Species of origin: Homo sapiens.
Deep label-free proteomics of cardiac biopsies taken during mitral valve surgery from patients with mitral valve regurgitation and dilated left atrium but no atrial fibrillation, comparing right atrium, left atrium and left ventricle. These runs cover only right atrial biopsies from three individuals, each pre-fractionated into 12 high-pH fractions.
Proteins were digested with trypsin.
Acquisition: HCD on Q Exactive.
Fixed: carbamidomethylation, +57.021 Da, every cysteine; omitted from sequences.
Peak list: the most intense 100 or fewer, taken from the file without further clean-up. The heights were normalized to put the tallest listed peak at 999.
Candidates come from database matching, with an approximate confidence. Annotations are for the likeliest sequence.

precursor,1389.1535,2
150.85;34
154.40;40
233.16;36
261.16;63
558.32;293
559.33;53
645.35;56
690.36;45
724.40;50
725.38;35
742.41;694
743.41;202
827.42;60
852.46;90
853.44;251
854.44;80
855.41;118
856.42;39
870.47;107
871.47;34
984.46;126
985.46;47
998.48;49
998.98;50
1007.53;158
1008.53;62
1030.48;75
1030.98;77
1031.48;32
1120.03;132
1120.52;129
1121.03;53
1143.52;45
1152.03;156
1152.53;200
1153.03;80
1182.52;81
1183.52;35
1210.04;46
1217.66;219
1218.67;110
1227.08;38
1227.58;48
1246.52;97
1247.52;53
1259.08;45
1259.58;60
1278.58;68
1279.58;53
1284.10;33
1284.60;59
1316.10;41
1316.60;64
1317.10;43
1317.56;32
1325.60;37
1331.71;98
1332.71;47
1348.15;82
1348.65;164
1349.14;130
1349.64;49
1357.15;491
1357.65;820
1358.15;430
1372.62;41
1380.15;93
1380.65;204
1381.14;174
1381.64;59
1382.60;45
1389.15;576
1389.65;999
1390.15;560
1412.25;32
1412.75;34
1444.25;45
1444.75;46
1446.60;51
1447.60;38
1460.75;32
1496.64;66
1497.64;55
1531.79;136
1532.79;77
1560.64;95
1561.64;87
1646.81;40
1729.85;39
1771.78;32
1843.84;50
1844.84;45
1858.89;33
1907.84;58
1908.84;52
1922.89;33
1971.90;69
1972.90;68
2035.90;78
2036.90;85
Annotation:
- 233.16: a2
- 261.16: b2
- 558.32: y5
- 559.33: y5 13C
- 645.35: y6
- 724.40: y7-H2O
- 725.38: y7-NH3
- 742.41: y7
- 743.41: y7 13C
- 827.42: a7
- 852.46: y8-H2O
- 853.44: y8-NH3
- 854.44: y8-NH3 13C
- 855.41: b7
- 856.42: b7 13C
- 870.47: y8
- 871.47: y8 13C
- 984.46: b8
- 985.46: b8 13C
- 998.48: y18-CH4SO^2+
- 998.98: y18-CH4SO^2+ 13C
- 1007.53: y9
- 1008.53: y9 13C
- 1030.48: y18^2+
- 1030.98: y18^2+ 13C
- 1031.48: y18^2+ 13C2
- 1120.03: y20-CH4SO^2+
- 1120.52: y20-CH4SO^2+ 13C
- 1121.03: y20-CH4SO^2+ 13C2
- 1143.52: y20-NH3^2+
- 1152.03: y20^2+
- 1152.53: y20^2+ 13C
- 1153.03: y20^2+ 13C2
- 1182.52: b10-CH4SO
- 1183.52: b10-CH4SO 13C
- 1217.66: y11
- 1218.67: y11 13C
- 1246.52: b10
- 1247.52: b10 13C
- 1259.08: b22^2+
- 1259.58: b22^2+ 13C
- 1316.10: b23^2+
- 1316.60: b23^2+ 13C
- 1317.10: b23^2+ 13C2
- 1317.56: b11
- 1331.71: y12
- 1332.71: y12 13C
- 1357.15: precursor-CH4SO^2+
- 1357.65: precursor-CH4SO^2+ 13C
- 1358.15: precursor-CH4SO^2+ 13C2
- 1380.15: precursor-H2O^2+
- 1380.65: precursor-NH3^2+
- 1381.14: precursor-NH3^2+ 13C
- 1381.64: precursor-NH3^2+ 13C2
- 1382.60: b12-CH4SO
- 1389.15: precursor^2+
- 1389.65: precursor^2+ 13C
- 1390.15: precursor^2+ 13C2
- 1446.60: b12
- 1447.60: b12 13C
- 1460.75: y13
- 1496.64: b13-CH4SO
- 1497.64: b13-CH4SO 13C
- 1531.79: y14
- 1532.79: y14 13C
- 1560.64: b13
- 1561.64: b13 13C
- 1646.81: y15
- 1729.85: y16-CH4SO
- 1843.84: b16-CH4SO
- 1844.84: b16-CH4SO 13C
- 1858.89: y17-CH4SO
- 1907.84: b16
- 1908.84: b16 13C
- 1922.89: y17
- 1971.90: b17-CH4SO
- 1972.90: b17-CH4SO 13C
- 2035.90: b17
- 2036.90: b17 13C
Possible sequences:
1. FIVDGWHEM(ox)DAENPLHQPSPSLNK	99%
PTMs: oxidation on M9
Chemical formula: C123H181N33O39S
Calculated mass: 2776.2915 Da
Precursor error: +0.3 ppm
Matched intensity: 90%
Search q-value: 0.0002
Protein: Hydroxyacyl-coenzyme A dehydrogenase, mitochondrial (HADH, Q16836)
Precursor neutral mass: 2776.292 Da
Residues the ladder does not order: F1-I2, V3-D4, G5-W6, P14-L15, P20-L22